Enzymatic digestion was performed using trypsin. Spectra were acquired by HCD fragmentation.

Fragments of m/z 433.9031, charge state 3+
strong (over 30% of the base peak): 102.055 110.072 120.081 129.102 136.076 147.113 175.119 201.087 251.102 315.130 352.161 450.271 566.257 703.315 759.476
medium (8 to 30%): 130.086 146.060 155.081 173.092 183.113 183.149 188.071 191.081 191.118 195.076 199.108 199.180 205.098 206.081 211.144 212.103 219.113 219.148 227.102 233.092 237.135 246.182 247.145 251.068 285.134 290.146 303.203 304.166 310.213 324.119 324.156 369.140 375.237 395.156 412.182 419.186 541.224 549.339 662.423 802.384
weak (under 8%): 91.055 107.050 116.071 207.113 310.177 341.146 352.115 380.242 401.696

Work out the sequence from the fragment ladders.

Since the precursor at m/z 433.9031 has charge 3+, its neutral mass is 1298.687 Da.

y series, C-terminal end first, starting from the mass of water plus a proton (19.018):
y1 147.113: +128.095 = K
y2 246.182: +99.069 = V
y3 303.203: +57.021 = G
y4 450.271: +147.068 = F
y5 549.339: +99.068 = V
y6 662.423: +113.084 = L/I
y7 759.476: +97.053 = P
MH+ exceeds the last y ion by 540.22, corresponding to a stretch of undetermined residues

b series, N-terminal end first, starting from the mass of a proton (1.007):
b2 201.087: +200.080 = a mass that would fit A + E
b3 315.130: +114.043 = N
b4 412.182: +97.052 = P
b5 541.224: +129.042 = E

So far the sequence reads <200.080>NPEPLVFGVK, with masses in place of the unread parts. L stands for leucine or isoleucine, which have the same mass.

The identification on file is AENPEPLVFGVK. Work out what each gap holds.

AE weighs 200.080, for the gap of 200.080.
The whole peptide comes to 1298.687 Da, against 1298.687 measured.

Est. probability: 0.99
Assigned peaks:
imm(E) 102.055
imm(F) 120.081
y1-H2O 129.102
y1-NH3 130.086
y1 147.113
a2 173.092
b2 201.087
y2 246.182
y3 303.203
int VFG 304.166
int PLV 310.213
b3 315.130
int PEP 324.156
int ENP 341.146
y7++ 380.242
b4-NH3 395.156
b4 412.182
y4 450.271
b5 541.224
y5 549.339
y6 662.423
y7 759.476